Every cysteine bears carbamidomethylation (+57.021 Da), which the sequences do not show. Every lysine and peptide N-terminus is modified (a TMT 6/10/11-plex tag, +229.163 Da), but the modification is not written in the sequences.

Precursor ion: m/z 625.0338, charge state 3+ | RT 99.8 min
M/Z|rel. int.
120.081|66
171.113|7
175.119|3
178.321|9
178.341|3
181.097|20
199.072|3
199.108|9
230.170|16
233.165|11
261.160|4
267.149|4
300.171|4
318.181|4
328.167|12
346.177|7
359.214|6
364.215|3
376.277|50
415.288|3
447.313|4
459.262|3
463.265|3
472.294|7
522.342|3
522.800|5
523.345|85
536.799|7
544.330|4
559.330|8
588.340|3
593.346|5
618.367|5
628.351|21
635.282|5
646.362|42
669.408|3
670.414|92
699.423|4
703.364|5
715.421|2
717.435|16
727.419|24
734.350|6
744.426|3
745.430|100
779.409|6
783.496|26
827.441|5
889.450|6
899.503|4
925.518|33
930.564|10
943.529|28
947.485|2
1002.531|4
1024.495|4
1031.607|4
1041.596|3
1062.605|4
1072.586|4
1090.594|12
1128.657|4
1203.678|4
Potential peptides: {"EISSVPTFLFFK": 0.99}
Formula: C86[13C]8H143N15[15N]2O22; Calculated monoisotopic mass: 1872.0803 Da; Explained intensity: 85%; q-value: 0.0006; Taxon: Homo sapiens; Order taken from the database: none
Peak assignments:
y1	376.277
y2	523.345
y3	670.414
y4	783.496
y5	930.564
y6	1031.607
y7	1128.657
b1	359.214
b2	472.294
b3	559.330
b4	646.362
b5	745.430
b7	943.529
b8	1090.594
b9	1203.678
b4-H2O	628.351
b5-H2O	727.419
b7-H2O	925.518
b8-H2O	1072.586
a4	618.367
a5	717.435
a8	1062.605
int(PT-CO)	171.113
int(PT-H2O)	181.097
int(PT)	199.108
int(FL-CO)	233.165
int(FL)	261.160
int(PTF-H2O)	328.167
int(PTF)	346.177
int(PTFL)	459.262
immonium F	120.081
cleaved tag	230.170

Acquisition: The sample was sourced from Homo sapiens. Sample details: material: cultured cells. The protein sample was treated with trypsin for digestion. Instrument: Orbitrap Fusion Lumos (fragmentation by HCD).